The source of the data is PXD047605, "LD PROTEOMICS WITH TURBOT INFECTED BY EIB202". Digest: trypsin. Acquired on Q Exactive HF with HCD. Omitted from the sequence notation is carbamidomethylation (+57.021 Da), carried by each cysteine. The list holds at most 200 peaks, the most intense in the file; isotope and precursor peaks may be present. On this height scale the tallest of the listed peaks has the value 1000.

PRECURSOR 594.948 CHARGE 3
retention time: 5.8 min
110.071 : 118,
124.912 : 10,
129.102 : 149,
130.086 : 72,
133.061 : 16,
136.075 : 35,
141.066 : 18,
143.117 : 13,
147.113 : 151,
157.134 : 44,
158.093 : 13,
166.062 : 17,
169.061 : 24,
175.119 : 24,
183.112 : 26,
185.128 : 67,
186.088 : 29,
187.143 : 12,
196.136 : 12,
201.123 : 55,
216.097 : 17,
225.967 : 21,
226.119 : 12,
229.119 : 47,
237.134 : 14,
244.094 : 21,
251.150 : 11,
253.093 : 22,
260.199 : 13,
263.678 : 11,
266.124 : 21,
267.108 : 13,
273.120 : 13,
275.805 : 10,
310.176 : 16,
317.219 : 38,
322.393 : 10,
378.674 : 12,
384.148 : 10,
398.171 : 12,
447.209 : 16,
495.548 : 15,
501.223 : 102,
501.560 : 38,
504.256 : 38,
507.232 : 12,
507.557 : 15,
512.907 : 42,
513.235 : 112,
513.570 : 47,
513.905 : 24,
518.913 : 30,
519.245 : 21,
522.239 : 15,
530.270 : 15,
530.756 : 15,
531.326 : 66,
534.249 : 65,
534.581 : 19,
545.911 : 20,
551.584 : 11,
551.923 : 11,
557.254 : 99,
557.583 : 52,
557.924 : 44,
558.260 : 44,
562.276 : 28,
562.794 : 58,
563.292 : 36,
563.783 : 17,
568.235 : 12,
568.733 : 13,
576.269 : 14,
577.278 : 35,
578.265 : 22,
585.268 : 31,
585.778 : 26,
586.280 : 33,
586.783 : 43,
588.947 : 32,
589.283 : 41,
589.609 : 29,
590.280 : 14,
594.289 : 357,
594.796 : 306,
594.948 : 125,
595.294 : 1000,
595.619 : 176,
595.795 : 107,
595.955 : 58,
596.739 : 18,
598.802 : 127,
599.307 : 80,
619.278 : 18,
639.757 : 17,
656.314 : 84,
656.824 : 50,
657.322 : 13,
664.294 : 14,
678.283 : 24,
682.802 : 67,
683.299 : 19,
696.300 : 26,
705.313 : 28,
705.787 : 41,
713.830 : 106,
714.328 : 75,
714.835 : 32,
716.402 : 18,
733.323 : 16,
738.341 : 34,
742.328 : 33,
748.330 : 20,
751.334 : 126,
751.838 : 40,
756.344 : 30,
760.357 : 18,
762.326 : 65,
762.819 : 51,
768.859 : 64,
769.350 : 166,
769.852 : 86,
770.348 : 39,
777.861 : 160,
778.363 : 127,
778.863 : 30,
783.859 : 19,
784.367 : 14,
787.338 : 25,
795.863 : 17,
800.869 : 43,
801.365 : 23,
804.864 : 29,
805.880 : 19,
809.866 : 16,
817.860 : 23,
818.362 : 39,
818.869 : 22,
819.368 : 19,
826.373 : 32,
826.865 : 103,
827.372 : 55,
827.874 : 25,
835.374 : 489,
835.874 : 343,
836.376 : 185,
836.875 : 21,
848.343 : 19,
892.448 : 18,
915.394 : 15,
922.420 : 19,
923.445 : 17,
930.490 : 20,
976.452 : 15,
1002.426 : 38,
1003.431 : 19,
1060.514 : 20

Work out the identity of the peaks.
H immonium at 110.07, y1-H2O at 129.10, y1-NH3 at 130.09, y1 at 147.11, a2 at 201.12, internal-DQ-CO at 216.10, b2 at 229.12, internal-DQ at 244.09, internal-DH at 253.09, y2 at 260.20, internal-HE at 267.11, y3 at 317.22, y9^2+ at 530.27, y14^3+ at 557.25, y14^3+ M+1 at 557.58, precursor-H2O^3+ at 588.95, precursor-H2O^3+ M+1 at 589.28, precursor^3+ at 594.95, y10^2+ at 598.80, y10^2+ M+1 at 599.31, y11^2+ at 656.31, y12-NH3^2+ at 705.31, y12^2+ at 713.83, y12^2+ M+1 at 714.33, y12^2+ M+2 at 714.84, y6 at 716.40, b13^2+ at 762.33, y13-H2O^2+ at 768.86, y13-NH3^2+ at 769.35, y13-NH3^2+ M+1 at 769.85, y13-NH3^2+ M+2 at 770.35, y13^2+ at 777.86, y13^2+ M+1 at 778.36, y13^2+ M+2 at 778.86, b14-H2O^2+ at 809.87, y14-H2O^2+ at 826.37, y14-NH3^2+ at 826.87, y14-NH3^2+ M+1 at 827.37, y14-NH3^2+ M+2 at 827.87, y14^2+ at 835.37, y14^2+ M+1 at 835.87, y14^2+ M+2 at 836.38, y14^2+ M+3 at 836.88, y8 at 930.49

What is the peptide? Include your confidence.
IDQDDHEVDRNEGLK, near certain
Likely also present: LAVHDINEHHDHGYK (3+), giving b2 at 185.13, y2 at 310.18, y4 at 504.26, y5 at 619.28, y6 at 756.34, b8 at 892.45